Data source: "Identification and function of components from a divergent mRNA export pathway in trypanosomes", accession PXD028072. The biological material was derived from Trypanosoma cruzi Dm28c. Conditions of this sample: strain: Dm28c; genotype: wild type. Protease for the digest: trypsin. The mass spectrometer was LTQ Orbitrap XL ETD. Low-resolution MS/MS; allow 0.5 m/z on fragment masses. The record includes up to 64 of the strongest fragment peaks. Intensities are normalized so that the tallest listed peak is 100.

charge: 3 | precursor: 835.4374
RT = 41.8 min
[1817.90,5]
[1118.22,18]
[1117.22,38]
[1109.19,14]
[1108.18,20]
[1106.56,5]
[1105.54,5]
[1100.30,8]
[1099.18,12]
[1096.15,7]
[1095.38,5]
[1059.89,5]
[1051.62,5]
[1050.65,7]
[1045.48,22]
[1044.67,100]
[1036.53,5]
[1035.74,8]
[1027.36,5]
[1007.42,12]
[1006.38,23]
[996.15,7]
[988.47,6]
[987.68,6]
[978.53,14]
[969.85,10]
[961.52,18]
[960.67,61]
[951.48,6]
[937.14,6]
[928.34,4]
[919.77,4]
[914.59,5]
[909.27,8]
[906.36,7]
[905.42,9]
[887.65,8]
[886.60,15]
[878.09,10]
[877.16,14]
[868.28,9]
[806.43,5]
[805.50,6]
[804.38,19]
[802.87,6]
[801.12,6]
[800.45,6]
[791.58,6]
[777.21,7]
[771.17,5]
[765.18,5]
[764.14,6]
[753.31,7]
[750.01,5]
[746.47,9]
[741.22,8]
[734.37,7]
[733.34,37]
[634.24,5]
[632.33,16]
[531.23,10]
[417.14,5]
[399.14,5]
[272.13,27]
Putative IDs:
* SVETPAPAPKPPQVVTTATTGSDPR (prob. 99%)
Modified residues: none; Molecular formula: C108H178N30O38; Calculated mass: 2503.2918 Da; Matched intensity: 65%; From protein: dihydrolipoyllysine-residue succinyltransferase (TCDM_06392, V5DCU5); Location: 25-49; Observed mass: 2503.290 Da
Labelled peaks:
[1817.90,5] = ?
[1118.22,18] = ?
[1117.22,38] = b23^2+
[1109.19,14] = ?
[1108.18,20] = b23-H2O^2+
[1106.56,5] = y11 isotope
[1105.54,5] = y11
[1100.30,8] = ?
[1099.18,12] = ?
[1096.15,7] = ?
[1095.38,5] = ?
[1059.89,5] = ?
[1051.62,5] = ?
[1050.65,7] = b22-H2O^2+
[1045.48,22] = ?
[1044.67,100] = y21^2+
[1036.53,5] = ?
[1035.74,8] = y21-H2O^2+
[1027.36,5] = ?
[1007.42,12] = y10 isotope
[1006.38,23] = y10
[996.15,7] = y20^2+
[988.47,6] = ?
[987.68,6] = ?
[978.53,14] = b10
[969.85,10] = ?
[961.52,18] = ?
[960.67,61] = y19^2+
[951.48,6] = y19-H2O^2+
[937.14,6] = b19^2+
[928.34,4] = ?
[919.77,4] = ?
[914.59,5] = ?
[909.27,8] = ?
[906.36,7] = ?
[905.42,9] = y9
[887.65,8] = ?
[886.60,15] = b18^2+
[878.09,10] = ?
[877.16,14] = ?
[868.28,9] = ?
[806.43,5] = ?
[805.50,6] = y8 isotope
[804.38,19] = y8
[802.87,6] = ?
[801.12,6] = ?
[800.45,6] = b16^2+
[791.58,6] = b16-H2O^2+
[777.21,7] = ?
[771.17,5] = ?
[765.18,5] = ?
[764.14,6] = y15^2+
[753.31,7] = b8
[750.01,5] = b15^2+
[746.47,9] = ?
[741.22,8] = b15-H2O^2+ or b15-NH3^2+
[734.37,7] = y7 isotope
[733.34,37] = y7
[634.24,5] = ?
[632.33,16] = y6
[531.23,10] = y5
[417.14,5] = b4
[399.14,5] = b4-H2O
[272.13,27] = y2